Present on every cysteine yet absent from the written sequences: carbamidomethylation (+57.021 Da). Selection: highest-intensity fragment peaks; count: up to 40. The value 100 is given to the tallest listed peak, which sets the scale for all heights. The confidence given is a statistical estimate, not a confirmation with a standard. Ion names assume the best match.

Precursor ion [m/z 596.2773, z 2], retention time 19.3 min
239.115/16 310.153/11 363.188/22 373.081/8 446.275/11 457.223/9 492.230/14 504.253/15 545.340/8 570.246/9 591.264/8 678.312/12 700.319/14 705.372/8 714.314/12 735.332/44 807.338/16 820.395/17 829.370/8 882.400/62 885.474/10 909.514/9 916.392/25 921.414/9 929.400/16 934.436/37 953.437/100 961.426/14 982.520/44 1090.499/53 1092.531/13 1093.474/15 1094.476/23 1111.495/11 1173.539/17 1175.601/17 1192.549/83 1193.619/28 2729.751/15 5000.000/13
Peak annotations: 363.188 y3 +SEK | 492.230 y4 +E | 678.312 y5 +W | 735.332 y6 +G | 882.400 y7 +F | 953.437 y8 +A | 1090.499 y9 +H | 239.115 b2 +TH | 310.153 b3 +A | 457.223 b4 +F | 700.319 b6 +GW | 829.370 b7 +E | 916.392 b8 +S
Suggested sequence: THAFGWESEK
Match confidence: high, 99%
Competing matches: -
Mods: none
Molecular formula: C54H74N14O17
Monoisotopic mass: 1190.5356 Da
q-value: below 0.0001

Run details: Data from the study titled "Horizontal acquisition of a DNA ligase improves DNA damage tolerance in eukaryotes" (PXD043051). The sample material stems from Adineta vaga. Recorded for this sample: material: whole animal soluble protein extract. Proteolytic enzyme: trypsin. Acquisition was done on timsTOF Pro.